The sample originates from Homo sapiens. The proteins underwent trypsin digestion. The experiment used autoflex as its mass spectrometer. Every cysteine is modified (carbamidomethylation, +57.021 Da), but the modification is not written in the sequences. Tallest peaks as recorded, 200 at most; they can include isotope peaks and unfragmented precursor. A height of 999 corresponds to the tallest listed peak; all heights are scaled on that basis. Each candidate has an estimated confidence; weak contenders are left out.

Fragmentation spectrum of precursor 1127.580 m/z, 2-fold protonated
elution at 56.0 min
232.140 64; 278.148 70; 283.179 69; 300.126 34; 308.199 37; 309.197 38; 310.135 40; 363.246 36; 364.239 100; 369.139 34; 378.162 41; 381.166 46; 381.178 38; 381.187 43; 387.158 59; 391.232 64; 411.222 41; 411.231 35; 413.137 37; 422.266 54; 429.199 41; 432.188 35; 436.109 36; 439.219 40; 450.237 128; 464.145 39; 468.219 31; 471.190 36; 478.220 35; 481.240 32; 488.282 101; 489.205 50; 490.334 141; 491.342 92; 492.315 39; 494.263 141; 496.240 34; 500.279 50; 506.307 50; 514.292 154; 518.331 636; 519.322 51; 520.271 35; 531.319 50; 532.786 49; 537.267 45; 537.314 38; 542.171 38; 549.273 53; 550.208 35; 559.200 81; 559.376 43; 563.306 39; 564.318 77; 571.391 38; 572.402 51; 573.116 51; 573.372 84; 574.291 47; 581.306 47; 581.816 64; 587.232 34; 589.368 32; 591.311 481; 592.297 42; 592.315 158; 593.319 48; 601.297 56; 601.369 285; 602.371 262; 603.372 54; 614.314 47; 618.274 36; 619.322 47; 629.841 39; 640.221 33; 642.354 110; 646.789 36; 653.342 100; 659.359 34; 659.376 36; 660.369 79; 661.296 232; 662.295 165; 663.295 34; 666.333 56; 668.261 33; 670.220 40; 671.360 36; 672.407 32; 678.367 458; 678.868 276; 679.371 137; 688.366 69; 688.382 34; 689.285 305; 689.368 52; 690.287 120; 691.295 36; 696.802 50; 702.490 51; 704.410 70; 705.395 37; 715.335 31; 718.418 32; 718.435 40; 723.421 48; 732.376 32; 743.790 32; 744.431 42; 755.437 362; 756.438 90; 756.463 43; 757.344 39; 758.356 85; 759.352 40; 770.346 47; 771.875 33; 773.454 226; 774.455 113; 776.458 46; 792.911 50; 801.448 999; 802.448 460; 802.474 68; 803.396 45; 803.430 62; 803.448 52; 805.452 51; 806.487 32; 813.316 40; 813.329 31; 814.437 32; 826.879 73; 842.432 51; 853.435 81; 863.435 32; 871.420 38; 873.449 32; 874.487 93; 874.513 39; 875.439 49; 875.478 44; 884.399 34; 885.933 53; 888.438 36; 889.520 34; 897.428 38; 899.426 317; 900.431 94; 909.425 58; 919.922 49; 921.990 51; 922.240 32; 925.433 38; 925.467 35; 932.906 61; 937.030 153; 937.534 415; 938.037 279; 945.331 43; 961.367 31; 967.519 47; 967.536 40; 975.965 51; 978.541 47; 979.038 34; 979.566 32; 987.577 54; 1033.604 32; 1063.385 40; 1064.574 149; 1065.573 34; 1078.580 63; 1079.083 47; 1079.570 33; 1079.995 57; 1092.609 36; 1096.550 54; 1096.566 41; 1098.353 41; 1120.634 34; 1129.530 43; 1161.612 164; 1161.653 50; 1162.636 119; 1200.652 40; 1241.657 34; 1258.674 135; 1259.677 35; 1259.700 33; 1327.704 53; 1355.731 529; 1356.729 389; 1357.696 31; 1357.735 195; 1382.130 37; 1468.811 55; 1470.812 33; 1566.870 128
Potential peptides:
1. AET[Phospho]PPLPIPPPPPDIQPLER 99%
Elemental formula: C101H161N24O32P | Calculated mass: 2253.1446 Da | Bonds covered: 11 of 19 | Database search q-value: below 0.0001 | Species: Homo sapiens | Observed mass: 2253.145 Da
Fragment matches: b4-98 (381.178), y4 (514.292), PPLPI internal (518.331), PPPDI internal (520.271), y10^2 (581.306), b6-98 (591.311), b6-98 13C (592.315), b6-98 13C2 (593.319), PPPPPD internal (601.297), y11^2 (629.841), y5 (642.354), a6 (661.296), a6 13C (662.295), a6 13C2 (663.295), y12^2 (678.367), y12^2 13C (678.868), y12^2 13C2 (679.371), b7-98 (688.366), b6 (689.285), b7-98 13C (689.368), b6 13C (690.287), b6 13C2 (691.295), y6 (755.437), y6 13C (756.438), b8-98 (801.448), b8-98 13C (802.448), y7-17 (853.435), b8 (899.426), b8 13C (900.431), y17^2 (937.030), y8 (967.519), y18-98^2 (978.541), y18-98^2 13C (979.038), y9 (1064.574), y9 13C (1065.573), parent-98^2 (1078.580), parent-98^2 13C (1079.083), b11-98 (1092.609), y10 (1161.612), y11-17 (1241.657), y11 (1258.674), y11 13C (1259.677), y12 (1355.731), y12 13C (1356.729), y12 13C2 (1357.735), y13 (1468.811)